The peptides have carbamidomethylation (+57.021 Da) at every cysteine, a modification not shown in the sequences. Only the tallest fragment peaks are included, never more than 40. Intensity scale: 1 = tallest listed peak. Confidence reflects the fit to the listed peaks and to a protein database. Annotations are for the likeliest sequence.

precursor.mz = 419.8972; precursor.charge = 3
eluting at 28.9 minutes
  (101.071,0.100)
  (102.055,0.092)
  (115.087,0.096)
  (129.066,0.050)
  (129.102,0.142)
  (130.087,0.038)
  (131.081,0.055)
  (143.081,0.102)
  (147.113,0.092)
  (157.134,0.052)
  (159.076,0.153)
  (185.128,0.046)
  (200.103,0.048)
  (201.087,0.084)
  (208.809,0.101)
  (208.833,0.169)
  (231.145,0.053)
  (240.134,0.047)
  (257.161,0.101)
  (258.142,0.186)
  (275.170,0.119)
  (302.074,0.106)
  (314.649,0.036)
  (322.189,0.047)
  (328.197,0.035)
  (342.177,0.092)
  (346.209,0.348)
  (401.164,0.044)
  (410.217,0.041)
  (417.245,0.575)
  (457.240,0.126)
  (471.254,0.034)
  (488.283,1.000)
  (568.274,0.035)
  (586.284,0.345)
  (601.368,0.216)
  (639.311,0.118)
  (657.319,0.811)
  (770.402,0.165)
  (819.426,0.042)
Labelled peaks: 147.113 is y1 +K, 275.170 is y2 +Q, 346.209 is y3 +A, 417.245 is y4 +A, 488.283 is y5 +A, 601.368 is y6 +L, 257.161 is b2 +KQ, 328.197 is b3 +A, 457.240 is b4 +E, 586.284 is b5 +E, 657.319 is b6 +A, 770.402 is b7 +L, 129.102 is y1-H2O, 130.087 is y1-NH3, 258.142 is y2-NH3, 471.254 is y5-NH3, 240.134 is b2-NH3, 568.274 is b5-H2O, 639.311 is b6-H2O, 115.087 is internal-AA-CO, 143.081 is internal-AA, 157.134 is internal-AL-CO, 185.128 is internal-AL, 200.103 is internal-QA, 201.087 is internal-AE, 342.177 is internal-AAAQ, 401.164 is internal-AEEA, 101.071 is imm Q, 102.055 is imm E
Proposed peptides:
1) KQAEEALAAAQK | secure
Modifications: none
Monoisotopic mass: 1256.6725 Da
Error: -2.1 ppm
Intensity explained: 86%
Organism: Liquorilactobacillus hordei
Observed mass: 1256.670 Da

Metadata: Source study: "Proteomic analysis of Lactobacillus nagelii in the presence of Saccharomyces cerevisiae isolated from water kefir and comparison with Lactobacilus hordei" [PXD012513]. Sample details: organism: Liquorilactobacillus hordei; strain: TMW 1.1822; material: whole culture cells; treatment: none (single culture); time: 10 hour; medium: water kefir medium. Proteolysis was carried out with trypsin. Spectra were acquired by HCD fragmentation; the instrument was Q Exactive HF.